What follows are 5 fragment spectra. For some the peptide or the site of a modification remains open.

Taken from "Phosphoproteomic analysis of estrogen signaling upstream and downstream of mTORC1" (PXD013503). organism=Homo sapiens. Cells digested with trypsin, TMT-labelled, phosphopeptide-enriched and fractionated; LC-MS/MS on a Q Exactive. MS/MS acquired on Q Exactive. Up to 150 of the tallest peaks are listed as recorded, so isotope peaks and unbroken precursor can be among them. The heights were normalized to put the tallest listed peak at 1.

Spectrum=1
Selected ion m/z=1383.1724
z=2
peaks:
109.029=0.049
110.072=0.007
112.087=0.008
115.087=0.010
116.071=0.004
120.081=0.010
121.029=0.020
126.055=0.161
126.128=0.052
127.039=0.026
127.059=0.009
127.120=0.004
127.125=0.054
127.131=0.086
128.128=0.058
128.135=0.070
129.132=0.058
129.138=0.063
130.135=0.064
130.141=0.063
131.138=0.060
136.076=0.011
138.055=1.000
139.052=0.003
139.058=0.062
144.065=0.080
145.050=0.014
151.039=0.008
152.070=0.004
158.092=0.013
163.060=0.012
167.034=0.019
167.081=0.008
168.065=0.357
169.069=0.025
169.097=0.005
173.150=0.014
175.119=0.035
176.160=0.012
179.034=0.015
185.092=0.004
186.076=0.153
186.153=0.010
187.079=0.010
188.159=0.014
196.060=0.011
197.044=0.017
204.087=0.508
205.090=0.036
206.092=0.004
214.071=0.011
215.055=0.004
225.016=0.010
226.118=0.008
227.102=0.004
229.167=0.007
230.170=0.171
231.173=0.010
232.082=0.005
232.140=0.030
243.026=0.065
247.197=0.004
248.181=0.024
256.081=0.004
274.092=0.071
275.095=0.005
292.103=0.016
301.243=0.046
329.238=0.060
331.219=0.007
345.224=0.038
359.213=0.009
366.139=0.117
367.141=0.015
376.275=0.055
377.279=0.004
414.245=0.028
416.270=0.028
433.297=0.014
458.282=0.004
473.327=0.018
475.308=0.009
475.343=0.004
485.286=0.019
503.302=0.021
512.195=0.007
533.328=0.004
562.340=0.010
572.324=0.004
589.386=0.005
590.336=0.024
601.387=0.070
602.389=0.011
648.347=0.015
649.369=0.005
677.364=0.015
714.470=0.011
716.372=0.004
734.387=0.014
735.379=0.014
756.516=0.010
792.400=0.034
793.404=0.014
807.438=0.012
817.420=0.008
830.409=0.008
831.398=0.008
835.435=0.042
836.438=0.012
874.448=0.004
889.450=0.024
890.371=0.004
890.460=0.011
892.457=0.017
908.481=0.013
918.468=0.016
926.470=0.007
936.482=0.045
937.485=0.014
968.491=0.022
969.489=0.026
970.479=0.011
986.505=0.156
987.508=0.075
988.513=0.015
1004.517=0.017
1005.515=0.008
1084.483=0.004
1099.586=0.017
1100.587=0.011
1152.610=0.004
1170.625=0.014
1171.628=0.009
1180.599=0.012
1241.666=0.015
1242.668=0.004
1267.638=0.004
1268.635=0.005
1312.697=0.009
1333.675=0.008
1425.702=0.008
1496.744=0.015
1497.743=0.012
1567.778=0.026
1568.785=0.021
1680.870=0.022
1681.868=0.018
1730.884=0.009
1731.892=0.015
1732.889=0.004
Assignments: nothing assigned
Top hit: unidentified

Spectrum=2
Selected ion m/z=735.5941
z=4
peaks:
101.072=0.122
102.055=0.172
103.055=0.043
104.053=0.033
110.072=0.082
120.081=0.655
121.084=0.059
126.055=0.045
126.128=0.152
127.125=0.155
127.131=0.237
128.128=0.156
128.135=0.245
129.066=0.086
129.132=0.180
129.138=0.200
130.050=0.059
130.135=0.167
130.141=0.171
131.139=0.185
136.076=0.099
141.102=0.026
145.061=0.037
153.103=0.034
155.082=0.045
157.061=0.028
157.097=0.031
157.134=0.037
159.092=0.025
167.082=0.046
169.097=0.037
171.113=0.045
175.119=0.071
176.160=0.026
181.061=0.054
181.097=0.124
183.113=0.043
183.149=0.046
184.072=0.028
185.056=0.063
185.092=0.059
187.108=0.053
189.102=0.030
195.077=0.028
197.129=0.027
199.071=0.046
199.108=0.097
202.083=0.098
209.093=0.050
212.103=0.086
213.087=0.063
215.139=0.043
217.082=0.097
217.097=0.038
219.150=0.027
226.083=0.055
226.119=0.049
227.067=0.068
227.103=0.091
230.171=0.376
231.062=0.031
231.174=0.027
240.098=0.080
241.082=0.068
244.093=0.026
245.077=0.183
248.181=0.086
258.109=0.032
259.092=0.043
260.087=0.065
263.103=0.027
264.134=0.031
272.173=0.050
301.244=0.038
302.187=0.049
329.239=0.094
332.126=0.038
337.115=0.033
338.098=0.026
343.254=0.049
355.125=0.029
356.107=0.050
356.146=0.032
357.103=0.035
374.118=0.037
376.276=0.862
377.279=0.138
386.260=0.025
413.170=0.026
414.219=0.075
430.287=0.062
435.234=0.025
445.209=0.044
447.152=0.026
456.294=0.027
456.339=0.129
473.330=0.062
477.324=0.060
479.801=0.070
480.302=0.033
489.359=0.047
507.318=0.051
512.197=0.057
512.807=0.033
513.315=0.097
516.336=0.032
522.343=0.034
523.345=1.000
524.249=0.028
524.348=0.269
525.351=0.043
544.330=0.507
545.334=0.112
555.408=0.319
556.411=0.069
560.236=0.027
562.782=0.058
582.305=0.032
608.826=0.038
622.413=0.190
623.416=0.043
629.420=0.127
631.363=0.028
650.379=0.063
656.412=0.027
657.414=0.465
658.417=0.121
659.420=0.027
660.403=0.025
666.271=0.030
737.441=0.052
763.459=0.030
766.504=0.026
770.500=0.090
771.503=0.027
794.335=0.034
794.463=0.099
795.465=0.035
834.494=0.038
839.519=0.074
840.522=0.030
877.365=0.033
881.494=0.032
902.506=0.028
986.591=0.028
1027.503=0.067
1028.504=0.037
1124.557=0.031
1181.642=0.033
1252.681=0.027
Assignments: y1 (376.28), y2 (523.35), y3 (622.41), y4 (737.44), y5 (794.46), y6 (881.49), b1 (329.24), b2 (430.29), b3 (544.33), b4 (657.41), b5 (770.50), b6-H3PO4 (839.52), b7-H3PO4 (986.59), a1 (301.24), a3 (516.34), a4 (629.42), internal SG (145.06), internal NS-H2O (184.07), internal NS (202.08), internal DE-CO (217.08), internal DE-H2O (227.07), internal DD (231.06), internal EQ-H2O (240.10), internal EE-H2O (241.08), internal DE (245.08), internal EQ (258.11), internal EE (259.09), internal SGD (260.09), internal FD (263.10), internal DEE-H2O (356.11), internal DEE (374.12), Imm-Q (101.07), Imm-E (102.06), Imm-F (120.08), tag ion (230.17), reporter (126.13), reporter (127.13), reporter (127.13), reporter (128.13), reporter (128.14), reporter (129.13), reporter (129.14), reporter (130.14), reporter (130.14), reporter (131.14), Imm-F isotope (121.08), tag ion isotope (231.17), y1 isotope (377.28), y2 isotope (524.35), y2 2nd isotope (525.35), b3 isotope (545.33), y3 isotope (623.42), b4 isotope (658.42), b4 2nd isotope (659.42), b5 isotope (771.50), y5 isotope (795.47), b6-H3PO4 isotope (840.52)
Top hit: (tmt)-VTNIIS(ph)FDDEEDEQNSGDVFK(tmt)
Confidence: 0.95
PTMs: a TMT 6/10/11-plex tag on the N-terminus, phosphorylation on S6 and a TMT 6/10/11-plex tag on K21 | Chemical formula: C118[13C]8H194N27[15N]2O49P | Residues whose order the peaks leave open: S6-N15

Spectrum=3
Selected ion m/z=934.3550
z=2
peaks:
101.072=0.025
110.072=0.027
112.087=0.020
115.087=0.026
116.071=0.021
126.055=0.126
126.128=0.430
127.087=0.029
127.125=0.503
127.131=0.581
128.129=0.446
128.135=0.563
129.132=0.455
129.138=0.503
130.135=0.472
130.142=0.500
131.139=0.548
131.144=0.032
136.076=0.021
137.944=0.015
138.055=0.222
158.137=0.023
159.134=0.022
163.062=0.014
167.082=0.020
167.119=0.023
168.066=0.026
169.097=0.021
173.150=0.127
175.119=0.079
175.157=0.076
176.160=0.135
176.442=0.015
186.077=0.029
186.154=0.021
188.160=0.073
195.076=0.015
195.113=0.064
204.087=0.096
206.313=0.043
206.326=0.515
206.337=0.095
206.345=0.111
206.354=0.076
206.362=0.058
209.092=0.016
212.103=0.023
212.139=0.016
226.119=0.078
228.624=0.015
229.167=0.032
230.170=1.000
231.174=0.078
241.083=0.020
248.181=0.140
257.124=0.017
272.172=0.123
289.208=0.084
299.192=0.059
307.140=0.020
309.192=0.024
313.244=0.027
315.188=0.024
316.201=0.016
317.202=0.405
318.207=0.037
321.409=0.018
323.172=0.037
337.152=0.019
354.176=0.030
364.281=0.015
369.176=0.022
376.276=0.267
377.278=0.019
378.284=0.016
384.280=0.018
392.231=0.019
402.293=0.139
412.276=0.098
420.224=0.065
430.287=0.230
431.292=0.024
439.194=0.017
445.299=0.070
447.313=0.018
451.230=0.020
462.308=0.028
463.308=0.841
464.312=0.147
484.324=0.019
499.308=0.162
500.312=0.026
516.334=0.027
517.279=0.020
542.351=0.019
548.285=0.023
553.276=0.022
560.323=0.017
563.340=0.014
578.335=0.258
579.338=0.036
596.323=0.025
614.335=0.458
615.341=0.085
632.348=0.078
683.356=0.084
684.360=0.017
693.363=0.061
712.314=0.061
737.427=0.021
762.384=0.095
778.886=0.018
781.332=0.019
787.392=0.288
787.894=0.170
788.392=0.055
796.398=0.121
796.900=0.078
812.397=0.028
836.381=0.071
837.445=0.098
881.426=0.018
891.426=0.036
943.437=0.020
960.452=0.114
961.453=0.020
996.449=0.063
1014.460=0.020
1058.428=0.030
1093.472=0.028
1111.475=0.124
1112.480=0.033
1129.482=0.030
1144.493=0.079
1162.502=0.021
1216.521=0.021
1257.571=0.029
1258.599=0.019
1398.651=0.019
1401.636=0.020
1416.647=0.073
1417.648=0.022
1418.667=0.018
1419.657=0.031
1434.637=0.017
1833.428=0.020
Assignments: y1 (376.28), y2 (463.31), y3 (578.34), y4 (693.36), b1 (317.20), b2 (430.29), b4 (712.31), y2-H2O (445.30), y3-H2O (560.32), y5-H3PO4 (762.38), y6-H3PO4 (891.43), y7-H3PO4 (1058.43), b2-H2O (412.28), b3-H3PO4 (499.31), b4-H3PO4 (614.34), b5-H3PO4 (781.33), a1 (289.21), a2 (402.29), tag ion (230.17), reporter (126.13), reporter (127.13), reporter (127.13), reporter (128.13), reporter (128.14), reporter (129.13), reporter (129.14), reporter (130.14), reporter (130.14), reporter (131.14), reporter (131.14), tag ion isotope (231.17), b1 isotope (318.21), y1 isotope (377.28), b2 isotope (431.29), y2 isotope (464.31), b3-H3PO4 isotope (500.31), y3 isotope (579.34), b4-H3PO4 isotope (615.34)
Top hit: (tmt)-SLS(ph)DS(ph)ES(ph)DDSK(tmt)
Confidence: 0.99
PTMs: a TMT 6/10/11-plex tag on the N-terminus, phosphorylation on S3, phosphorylation on S5, phosphorylation on S7 and a TMT 6/10/11-plex tag on K11 | Chemical formula: C60[13C]8H115N14[15N]2O38P3 | Residues whose order the peaks leave open: S3-D4, S5-S7

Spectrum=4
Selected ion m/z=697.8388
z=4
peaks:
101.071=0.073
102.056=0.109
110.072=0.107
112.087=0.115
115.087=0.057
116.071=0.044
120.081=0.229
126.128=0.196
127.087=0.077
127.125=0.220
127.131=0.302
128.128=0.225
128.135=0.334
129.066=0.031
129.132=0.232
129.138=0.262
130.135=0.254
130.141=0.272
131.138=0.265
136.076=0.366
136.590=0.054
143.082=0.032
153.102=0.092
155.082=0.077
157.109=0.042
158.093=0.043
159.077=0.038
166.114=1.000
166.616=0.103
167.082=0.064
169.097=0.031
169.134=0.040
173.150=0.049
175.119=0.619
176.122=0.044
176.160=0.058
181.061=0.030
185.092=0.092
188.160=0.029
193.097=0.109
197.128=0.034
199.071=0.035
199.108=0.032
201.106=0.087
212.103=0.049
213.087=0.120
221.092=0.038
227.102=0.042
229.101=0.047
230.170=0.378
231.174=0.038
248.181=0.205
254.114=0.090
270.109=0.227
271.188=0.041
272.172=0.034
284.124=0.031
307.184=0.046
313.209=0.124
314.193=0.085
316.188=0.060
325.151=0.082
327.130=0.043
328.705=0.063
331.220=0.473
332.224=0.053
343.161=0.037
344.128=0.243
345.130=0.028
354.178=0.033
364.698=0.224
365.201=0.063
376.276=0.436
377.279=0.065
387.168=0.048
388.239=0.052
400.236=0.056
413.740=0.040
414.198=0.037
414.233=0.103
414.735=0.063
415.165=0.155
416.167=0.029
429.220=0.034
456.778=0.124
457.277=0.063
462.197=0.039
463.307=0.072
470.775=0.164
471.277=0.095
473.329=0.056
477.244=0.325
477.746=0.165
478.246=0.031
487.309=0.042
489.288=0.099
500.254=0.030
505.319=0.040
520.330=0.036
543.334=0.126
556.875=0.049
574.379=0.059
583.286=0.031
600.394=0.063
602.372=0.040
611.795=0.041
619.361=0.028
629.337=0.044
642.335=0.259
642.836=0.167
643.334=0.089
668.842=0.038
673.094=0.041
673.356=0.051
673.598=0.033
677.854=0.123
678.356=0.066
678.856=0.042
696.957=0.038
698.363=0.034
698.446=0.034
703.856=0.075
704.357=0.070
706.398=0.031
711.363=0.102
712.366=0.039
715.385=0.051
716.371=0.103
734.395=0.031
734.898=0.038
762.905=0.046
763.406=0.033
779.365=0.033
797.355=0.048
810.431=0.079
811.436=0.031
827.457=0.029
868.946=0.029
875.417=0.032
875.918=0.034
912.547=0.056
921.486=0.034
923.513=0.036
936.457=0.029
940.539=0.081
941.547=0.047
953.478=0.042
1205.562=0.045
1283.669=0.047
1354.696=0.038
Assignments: y1 (175.12), y2 2+ (166.11), y8 (953.48), y8 2+ (477.24), y10 2+ (583.29), y11 2+ (611.80), y13 2+ (703.86), y16 2+ (875.42), b1 (331.22), b2 (388.24), y1-H2O (157.11), y1-NH3 (158.09), y2-H2O (313.21), y2-NH3 (314.19), y3-NH3 (429.22), y5-NH3 (629.34), y6-H2O (715.39), y6-NH3 (716.37), y8-NH3 (936.46), y11-NH3 (1205.56), b4-H3PO4 2+ (307.18), b5-H3PO4 2+ (364.70), b6-H3PO4 (827.46), b6-H3PO4 2+ (414.23), b7-H3PO4 (940.54), b7-H3PO4 2+ (470.78), b10-H3PO4 (1283.67), b10-H3PO4 2+ (642.34), b11-H3PO4 (1354.70), b11-H3PO4 2+ (677.85), b12-H3PO4 2+ (734.40), b13-H3PO4 2+ (762.91), b15-H3PO4 2+ (868.95), p-H3PO4 4+ (673.09), internal GP-CO (127.09), internal GP (155.08), internal PD-CO (185.09), internal GY-CO (193.10), internal PM-CO (201.11), internal PD (213.09), internal GY (221.09), internal PM (229.10), internal GPD (270.11), internal GPDG (327.13), internal PMD (344.13), internal PMDA (415.17), Imm-R-NH3 (112.09), Imm-Y (136.08), tag ion (230.17), reporter (126.13), reporter (127.13), reporter (127.13), reporter (128.13), reporter (128.14), reporter (129.13), reporter (129.14), reporter (130.14), reporter (130.14), reporter (131.14), y2 2+ isotope (166.62), y1 isotope (176.12), tag ion isotope (231.17), b1 isotope (332.22), internal PMD isotope (345.13), b5-H3PO4 2+ isotope (365.20), b6-H3PO4 2+ isotope (414.74), internal PMDA isotope (416.17), b7-H3PO4 2+ isotope (471.28), y8 2+ isotope (477.75), y8 2+ 2nd isotope (478.25), b10-H3PO4 2+ isotope (642.84), b10-H3PO4 2+ 2nd isotope (643.33), p-H3PO4 4+ isotope (673.36), p-H3PO4 4+ 2nd isotope (673.60), b11-H3PO4 2+ isotope (678.36), b11-H3PO4 2+ 2nd isotope (678.86), y13 2+ isotope (704.36), b12-H3PO4 2+ isotope (734.90), b13-H3PO4 2+ isotope (763.41), y16 2+ isotope (875.92), b7-H3PO4 isotope (941.55)
Top hit: (tmt)-TGS(ph)RDVIPMDALGPDGYSTVDRR with an M+1 precursor
Confidence: 0.70
Other contenders: (tmt)-T(ph)GSRDVIPMDALGPDGYSTVDRR with an M+1 precursor [0.30]
Localization is not certain.

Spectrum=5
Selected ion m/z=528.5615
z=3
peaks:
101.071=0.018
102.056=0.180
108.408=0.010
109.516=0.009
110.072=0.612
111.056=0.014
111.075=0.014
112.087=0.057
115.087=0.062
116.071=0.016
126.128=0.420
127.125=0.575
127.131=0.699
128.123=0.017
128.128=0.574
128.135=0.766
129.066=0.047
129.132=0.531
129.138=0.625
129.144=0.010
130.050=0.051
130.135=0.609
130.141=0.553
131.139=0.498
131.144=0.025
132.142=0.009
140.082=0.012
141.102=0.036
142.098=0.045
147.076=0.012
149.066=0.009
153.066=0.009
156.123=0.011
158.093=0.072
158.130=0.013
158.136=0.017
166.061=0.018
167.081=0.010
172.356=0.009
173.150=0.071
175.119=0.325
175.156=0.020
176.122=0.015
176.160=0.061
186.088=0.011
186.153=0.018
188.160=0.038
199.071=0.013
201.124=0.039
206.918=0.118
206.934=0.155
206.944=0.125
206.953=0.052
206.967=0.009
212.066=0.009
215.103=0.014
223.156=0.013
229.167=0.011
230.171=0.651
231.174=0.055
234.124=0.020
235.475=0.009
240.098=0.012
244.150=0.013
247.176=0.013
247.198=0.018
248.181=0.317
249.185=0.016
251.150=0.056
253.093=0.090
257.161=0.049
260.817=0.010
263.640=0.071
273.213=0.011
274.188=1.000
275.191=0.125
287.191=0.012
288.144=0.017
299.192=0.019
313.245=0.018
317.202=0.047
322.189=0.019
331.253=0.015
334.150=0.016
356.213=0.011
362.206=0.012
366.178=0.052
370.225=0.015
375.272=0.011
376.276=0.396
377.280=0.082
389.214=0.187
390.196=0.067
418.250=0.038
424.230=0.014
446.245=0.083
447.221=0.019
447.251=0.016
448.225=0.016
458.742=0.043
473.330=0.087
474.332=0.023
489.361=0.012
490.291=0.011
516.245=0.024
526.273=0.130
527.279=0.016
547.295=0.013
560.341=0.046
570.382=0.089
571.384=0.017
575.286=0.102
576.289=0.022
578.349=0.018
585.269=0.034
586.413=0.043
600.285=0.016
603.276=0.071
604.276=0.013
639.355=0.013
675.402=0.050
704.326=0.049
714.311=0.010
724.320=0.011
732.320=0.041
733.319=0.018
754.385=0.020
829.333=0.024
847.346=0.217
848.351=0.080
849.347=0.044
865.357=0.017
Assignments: y1 (175.12), y2 (274.19), y3 (389.21), y4 (526.27), y4 2+ (263.64), y5 (639.36), y6 (754.39), b2 (447.22), y1-NH3 (158.09), y2-NH3 (257.16), b3-H3PO4 (516.25), b4-H3PO4 (603.28), b5-H3PO4 (732.32), b6-H3PO4 (847.35), a1 (362.21), internal DV (215.10), internal LH-CO (223.16), internal LH (251.15), internal HD (253.09), internal DLH (366.18), Imm-E (102.06), Imm-H (110.07), Imm-R-NH3 (112.09), tag ion (230.17), reporter (126.13), reporter (127.13), reporter (127.13), reporter (128.12), reporter (128.13), reporter (128.14), reporter (129.13), reporter (129.14), reporter (129.14), reporter (130.14), reporter (130.14), reporter (131.14), reporter (131.14), Imm-H isotope (111.08), reporter isotope (132.14), y1 isotope (176.12), tag ion isotope (231.17), y2 isotope (275.19), y4 isotope (527.28), b4-H3PO4 isotope (604.28), b5-H3PO4 isotope (733.32), b6-H3PO4 isotope (848.35), b6-H3PO4 2nd isotope (849.35)
Top hit: (tmt)-C(cam)GS(ph)SEDLHDVR
Confidence: 0.55
Other contenders: (tmt)-C(cam)GSS(ph)EDLHDVR [0.40]
Localization is not certain.